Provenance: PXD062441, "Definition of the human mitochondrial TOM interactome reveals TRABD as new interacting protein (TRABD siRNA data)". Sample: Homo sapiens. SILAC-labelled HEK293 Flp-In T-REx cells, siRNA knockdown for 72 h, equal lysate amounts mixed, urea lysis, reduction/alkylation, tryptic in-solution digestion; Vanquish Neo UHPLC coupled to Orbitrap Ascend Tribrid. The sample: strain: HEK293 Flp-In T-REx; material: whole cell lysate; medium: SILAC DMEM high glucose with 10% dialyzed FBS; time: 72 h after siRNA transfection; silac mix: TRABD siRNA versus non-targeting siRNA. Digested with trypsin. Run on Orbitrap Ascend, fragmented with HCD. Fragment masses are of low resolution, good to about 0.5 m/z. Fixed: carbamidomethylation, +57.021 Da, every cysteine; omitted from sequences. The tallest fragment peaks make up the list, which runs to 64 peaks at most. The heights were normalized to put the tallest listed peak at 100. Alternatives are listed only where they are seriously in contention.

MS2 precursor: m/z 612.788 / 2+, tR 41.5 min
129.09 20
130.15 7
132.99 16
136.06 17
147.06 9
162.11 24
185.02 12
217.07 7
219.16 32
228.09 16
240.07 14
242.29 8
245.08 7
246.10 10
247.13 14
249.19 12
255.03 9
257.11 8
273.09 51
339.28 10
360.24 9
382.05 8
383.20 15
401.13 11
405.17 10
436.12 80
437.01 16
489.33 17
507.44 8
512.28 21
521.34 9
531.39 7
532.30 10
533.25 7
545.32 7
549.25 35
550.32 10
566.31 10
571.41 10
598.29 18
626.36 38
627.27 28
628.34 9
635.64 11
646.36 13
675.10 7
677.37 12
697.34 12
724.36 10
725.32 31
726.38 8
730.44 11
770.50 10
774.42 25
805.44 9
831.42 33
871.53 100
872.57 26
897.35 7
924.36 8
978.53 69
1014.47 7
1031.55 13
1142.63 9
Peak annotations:
185.02 → y1
401.13 → y3
532.30 → y4
646.36 → y5
774.42 → y6
831.42 → y7
978.53 → y8
247.13 → b2
383.20 → y3-H2O
219.16 → a2
Shortlist: {"FVFGQNMSER[Label:13C(6)15N(4)]": "99%"}
Chemical formula: C47[13C]6H79N11[15N]4O16S
Share of listed intensity explained: 21%
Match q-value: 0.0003
Measured neutral mass: 1223.561 Da
Stretches of unproven order: F1-V2, S8-E9